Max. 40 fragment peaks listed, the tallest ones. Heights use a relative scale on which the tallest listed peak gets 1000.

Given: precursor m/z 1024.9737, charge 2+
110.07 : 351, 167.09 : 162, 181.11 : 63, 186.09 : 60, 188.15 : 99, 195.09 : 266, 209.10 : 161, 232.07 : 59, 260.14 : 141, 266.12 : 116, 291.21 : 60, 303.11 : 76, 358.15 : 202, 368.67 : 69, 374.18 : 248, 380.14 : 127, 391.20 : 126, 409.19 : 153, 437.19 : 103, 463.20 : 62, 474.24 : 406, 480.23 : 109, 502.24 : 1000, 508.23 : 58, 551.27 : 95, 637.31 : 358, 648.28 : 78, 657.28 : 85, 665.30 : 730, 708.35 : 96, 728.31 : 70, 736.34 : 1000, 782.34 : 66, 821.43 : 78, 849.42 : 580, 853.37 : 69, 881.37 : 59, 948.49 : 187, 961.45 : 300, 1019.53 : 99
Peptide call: (+144.10)-DGGQYALVAAC(+57.02)AAGGQGHAM, secure, 99%
Modifications: an iTRAQ 4-plex tag on the N-terminus and carbamidomethylation on C11
Monoisotopic mass: 2047.9326 Da
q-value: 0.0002
Protein: Trifunctional enzyme subunit beta, mitochondrial (Hadhb, Q99JY0)
Position in protein: 449-468
Measured neutral mass: 2047.933 Da
Residues the ladder does not order: A10-A12, G14-G17, H18-M20
Assignments: 358.15 [y3] | 657.28 [y7] | 728.31 [y8] | 260.14 [b1] | 374.18 [b3] | 502.24 [b4] | 665.30 [b5] | 736.34 [b6] | 849.42 [b7] | 948.49 [b8] | 1019.53 [b9] | 648.28 [b5-NH3] | 474.24 [a4] | 637.31 [a5] | 708.35 [a6] | 821.43 [a7] | 167.09 [int GH-CO] | 181.11 [int HA-CO] | 186.09 [int GQ] | 195.09 [int GH] | 209.10 [int HA] | 232.07 [int AC(+57.02)] | 266.12 [int GHA] | 303.11 [int AAC(+57.02)] | 110.07 [imm H]

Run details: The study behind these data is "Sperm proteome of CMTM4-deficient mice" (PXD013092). This sample is of Mus musculus origin. Protease: trypsin. MS instrument: Q Exactive.